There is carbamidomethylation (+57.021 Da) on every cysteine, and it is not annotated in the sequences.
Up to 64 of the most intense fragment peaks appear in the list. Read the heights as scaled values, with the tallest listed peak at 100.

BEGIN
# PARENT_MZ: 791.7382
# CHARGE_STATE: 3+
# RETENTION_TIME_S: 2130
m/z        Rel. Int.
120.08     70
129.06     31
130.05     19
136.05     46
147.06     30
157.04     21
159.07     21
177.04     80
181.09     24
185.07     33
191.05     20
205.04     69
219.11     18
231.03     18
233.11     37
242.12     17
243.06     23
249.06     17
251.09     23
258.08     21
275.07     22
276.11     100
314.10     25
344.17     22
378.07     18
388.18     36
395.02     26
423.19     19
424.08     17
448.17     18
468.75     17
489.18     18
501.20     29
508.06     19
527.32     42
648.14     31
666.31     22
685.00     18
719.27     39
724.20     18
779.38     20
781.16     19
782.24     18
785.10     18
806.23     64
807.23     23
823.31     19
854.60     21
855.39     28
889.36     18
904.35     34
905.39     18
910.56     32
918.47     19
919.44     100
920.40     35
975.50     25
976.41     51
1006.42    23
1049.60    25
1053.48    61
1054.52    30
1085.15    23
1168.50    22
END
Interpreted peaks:
ion	m/z
y1 +K	147.06
y2 +Q	275.07
y3 +L	388.18
y4 +I	501.20
y4 2+	251.09
y9	1053.48
y9 2+	527.32
y10 +D	1168.50
y11 2+ +Y	666.31
y14 2+ +FDD	855.39
y15 2+ +E	919.44
y16 2+ +I	976.41
y17 2+ +F	1049.60
y18 2+ +A	1085.15
b2 +GF	205.04
b3 +A	276.11
b4 +F	423.19
y1-H2O	129.06
a2	177.04
b3-H2O or y2-NH3	258.08
imm. F	120.08
imm. Y	136.05
y9 isotope	1054.52
Ranked matches:
1. GFAFIEFDDYDPVDKIILQK [almost certain, 99%]
PTMs: none; Molecular formula: C113H165N23O33; Monoisotopic mass: 2372.1940 Da; Explained intensity: 51%; Bonds covered: 12 of 19; Species: Drosophila melanogaster; Stretches of unproven order: G1-F2, F7-D9, P12-I16

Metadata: Species in the dataset: Drosophila melanogaster and Homo sapiens. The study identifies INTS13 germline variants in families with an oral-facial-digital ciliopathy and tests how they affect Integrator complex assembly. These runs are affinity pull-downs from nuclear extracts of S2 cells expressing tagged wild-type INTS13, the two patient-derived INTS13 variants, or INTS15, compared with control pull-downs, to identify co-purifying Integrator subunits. Sample details: strain: S2. The protein sample was treated with trypsin for digestion. The data come from Orbitrap Fusion. Expect fragment mass errors of up to 0.5 m/z.